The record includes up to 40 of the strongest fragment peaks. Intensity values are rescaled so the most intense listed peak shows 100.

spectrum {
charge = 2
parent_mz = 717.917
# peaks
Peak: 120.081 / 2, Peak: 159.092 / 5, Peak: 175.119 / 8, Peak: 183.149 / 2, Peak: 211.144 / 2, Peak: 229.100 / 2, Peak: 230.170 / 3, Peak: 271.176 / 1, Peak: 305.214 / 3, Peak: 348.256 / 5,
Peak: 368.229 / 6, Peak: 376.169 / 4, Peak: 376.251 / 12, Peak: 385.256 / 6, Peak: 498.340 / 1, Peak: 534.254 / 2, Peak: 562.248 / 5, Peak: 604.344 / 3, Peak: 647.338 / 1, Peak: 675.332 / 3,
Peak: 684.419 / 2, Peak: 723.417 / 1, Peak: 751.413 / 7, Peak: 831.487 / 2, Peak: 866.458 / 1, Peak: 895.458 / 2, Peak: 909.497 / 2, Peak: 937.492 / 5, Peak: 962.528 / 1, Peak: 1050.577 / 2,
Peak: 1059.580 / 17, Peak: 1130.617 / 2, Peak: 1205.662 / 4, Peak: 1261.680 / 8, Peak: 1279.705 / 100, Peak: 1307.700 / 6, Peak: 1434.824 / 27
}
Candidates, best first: {"(tmtpro)-APMFWIPLR": "almost certain, 99%"}
Cleavages seen: 7 of 8 | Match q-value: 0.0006 | Observed mass: 1433.819 Da
Identified fragments: 175.119 = y1, 385.256 = y3, 498.340 = y4, 684.419 = y5, 831.487 = y6, 962.528 = y7, 1059.580 = y8, 376.251 = b1, 604.344 = b3, 751.413 = b4, 937.492 = b5, 1050.577 = b6, 271.176 = y2-NH3, 368.229 = y3-NH3, 348.256 = a1, 723.417 = a4, 909.497 = a5, 1434.824 = prec, 376.169 = int PMF, 562.248 = int PMFW, 675.332 = int PMFWI, 120.081 = F immonium, 159.092 = W immonium, 305.214 = whole tag

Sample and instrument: Biological source: Python bivittatus. The sample: material: heart ventricle tissue; mixed: pooled feeding timepoints (TMT multiplex). Proteins were digested with trypsin. The experiment used Q Exactive HF-X as its mass spectrometer. Where isotope peaks gave a fragment's charge, it was converted to its singly charged m/z.